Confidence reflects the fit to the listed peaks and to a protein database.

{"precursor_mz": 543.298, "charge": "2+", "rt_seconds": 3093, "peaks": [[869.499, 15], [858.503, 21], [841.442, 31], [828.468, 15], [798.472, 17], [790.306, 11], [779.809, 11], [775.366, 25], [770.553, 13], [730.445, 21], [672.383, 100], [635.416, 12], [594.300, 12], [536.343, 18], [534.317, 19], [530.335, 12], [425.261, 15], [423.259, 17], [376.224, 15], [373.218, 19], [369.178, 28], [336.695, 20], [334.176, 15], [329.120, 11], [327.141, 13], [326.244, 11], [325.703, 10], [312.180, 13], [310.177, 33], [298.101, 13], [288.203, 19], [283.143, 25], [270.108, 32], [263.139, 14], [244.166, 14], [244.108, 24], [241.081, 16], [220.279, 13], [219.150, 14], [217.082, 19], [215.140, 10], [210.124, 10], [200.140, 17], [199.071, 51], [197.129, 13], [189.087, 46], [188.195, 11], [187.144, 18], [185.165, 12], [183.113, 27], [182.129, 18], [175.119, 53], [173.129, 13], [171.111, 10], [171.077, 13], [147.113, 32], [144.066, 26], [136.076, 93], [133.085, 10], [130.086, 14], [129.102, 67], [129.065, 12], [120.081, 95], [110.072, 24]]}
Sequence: DTAYVLLYK
How sure: 99%
Formula: C52H80N10O15
Matched intensity: 35%
Cleavages seen: 7 of 8
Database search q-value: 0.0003
Assignments:
ion	m/z
y1-18	129.102
y1-17	130.086
Imm-Y	136.076
y1	147.113
a2	189.087
b2-18	199.071
b2	217.082
b3-18	270.108
y2	310.177
int VLL	326.244
int AYV	334.176
int YVL	376.224
y3	423.259
y4	536.343
y5	635.416
y6	798.472
y7	869.499

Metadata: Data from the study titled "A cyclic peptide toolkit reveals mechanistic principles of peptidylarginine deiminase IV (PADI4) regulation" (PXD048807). Sample origin: Mus musculus. Recorded for this sample: strain: E14 mouse embryonic stem cells; material: cell lysate; genotype: stable expression of human PADI4; extract: cyclic peptide pull-down. The proteins had been digested by trypsin. Instrument: Q Exactive (fragmentation by HCD).